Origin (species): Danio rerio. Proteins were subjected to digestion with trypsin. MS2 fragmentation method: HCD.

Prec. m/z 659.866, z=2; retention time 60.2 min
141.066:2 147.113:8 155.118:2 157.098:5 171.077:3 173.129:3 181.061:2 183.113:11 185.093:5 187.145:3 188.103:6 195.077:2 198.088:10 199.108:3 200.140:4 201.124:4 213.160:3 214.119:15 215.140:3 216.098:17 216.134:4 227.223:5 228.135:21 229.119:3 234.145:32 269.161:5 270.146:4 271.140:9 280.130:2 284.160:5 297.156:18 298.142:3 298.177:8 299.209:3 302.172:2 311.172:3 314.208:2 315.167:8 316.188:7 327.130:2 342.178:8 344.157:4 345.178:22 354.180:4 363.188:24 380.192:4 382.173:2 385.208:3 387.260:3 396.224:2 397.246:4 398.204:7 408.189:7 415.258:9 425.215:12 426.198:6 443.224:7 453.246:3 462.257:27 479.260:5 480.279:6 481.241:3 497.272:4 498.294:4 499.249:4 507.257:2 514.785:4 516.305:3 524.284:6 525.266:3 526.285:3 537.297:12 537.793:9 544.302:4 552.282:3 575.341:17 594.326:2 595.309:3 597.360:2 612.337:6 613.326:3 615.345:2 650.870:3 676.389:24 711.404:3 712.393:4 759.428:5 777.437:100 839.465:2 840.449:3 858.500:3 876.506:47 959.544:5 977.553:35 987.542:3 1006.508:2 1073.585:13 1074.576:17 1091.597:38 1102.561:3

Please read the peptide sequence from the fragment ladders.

In neutral form, the 2+ precursor at m/z 659.866 has a mass of 1317.717 Da.

y ladder as read from the C-terminus, with water plus a proton (19.018) as the base:
y1 147.113: +128.095 = K
y2 234.145: +87.032 = S
y3 363.188: +129.043 = E
y4 462.257: +99.069 = V
y5 575.341: +113.084 = L/I
y6 676.389: +101.048 = T
y7 777.437: +101.048 = T
y8 876.506: +99.069 = V
y9 977.553: +101.047 = T
y10 1091.597: +114.044 = N
From the end of the y ladder to the whole peptide (MH+): 227.13 = possibly A + R, or L/I + N, or Q + V

b series, reading in from the N-terminus, initial value a proton (1.007):
b(n) 228.135: +227.128 = possibly A + R, or L/I + N, or Q + V
b(n) 342.178: +114.043 = N
b(n) 443.224: +101.046 = T

So far the sequence reads {227.128}NTVTTLVESK, with masses in place of the unread parts. I and L are not distinguished.

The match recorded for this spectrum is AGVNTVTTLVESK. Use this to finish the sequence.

- AGV: calculated 227.127, observed 227.128
Total: 1317.714 Da calculated, 1317.717 Da from the precursor.

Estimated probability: 0.99
Peak assignments:
y1+: 147.113
y2+: 234.145
y3+: 363.188
y4+: 462.257
y5+: 575.341
y6+: 676.389
y7+: 777.437
y8+: 876.506
y9+: 977.553
y10+: 1091.597
b3+: 228.135
b4+: 342.178
b5+: 443.224
y2-H2O+: 216.134
y3-H2O+: 345.178
y7-H2O+: 759.428
y8-H2O+: 858.500
y9-H2O+: 959.544
y9-H2O++: 480.279
y10-H2O+: 1073.585
y10-NH3+: 1074.576
y10-H2O++: 537.297
y10-NH3++: 537.793
y12-H2O++: 615.345
b5-H2O+: 425.215
b5-NH3+: 426.198
b6-H2O+: 524.284
b6-NH3+: 525.266
b9-H2O+: 839.465
b9-NH3+: 840.449
a3+: 200.140
int. GV: 157.098
int. TV-CO: 173.129
int. TV-H2O: 183.113
int. TL-CO: 187.145
int. NT-CO: 188.103
int. NT-H2O: 198.088
int. TV: 201.124
int. LV: 213.160
int. VN: 214.119
int. TL: 215.140
int. NT: 216.098
int. VE: 229.119
int. GVN: 271.140
int. TVT-H2O: 284.160
int. VNT-H2O: 297.156
int. TTL-H2O: 298.177
int. TVT: 302.172
int. TLV: 314.208
int. VNT: 315.167
int. TTL: 316.188
int. VTTL: 415.258